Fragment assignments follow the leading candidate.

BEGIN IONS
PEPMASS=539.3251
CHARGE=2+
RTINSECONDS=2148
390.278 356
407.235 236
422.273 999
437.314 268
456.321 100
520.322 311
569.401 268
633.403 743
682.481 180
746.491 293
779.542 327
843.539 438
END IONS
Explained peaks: 407.235: y3 | 520.322: y4 | 633.403: y5 | 746.491: y6 | 843.539: y7 | 422.273: y7(2+) | 456.321: y4-64 | 569.401: y5-64 | 779.542: y7-64 | 390.278: y7-64(2+) | 437.314: internal PLIL
Top candidate: YAPLILIM[Oxidation]K (99%)
PTMs: oxidation on M8
Chemical formula: C52H88N10O12S
Theoretical neutral mass: 1076.6304 Da
Precursor mass error: +4.9 ppm
Explained intensity: 96%
Cleavages seen: 5 of 8
Neutral mass: 1076.636 Da

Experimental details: Organism of origin: Arabidopsis thaliana. The sample was digested using trypsin. Data acquired on Q Exactive.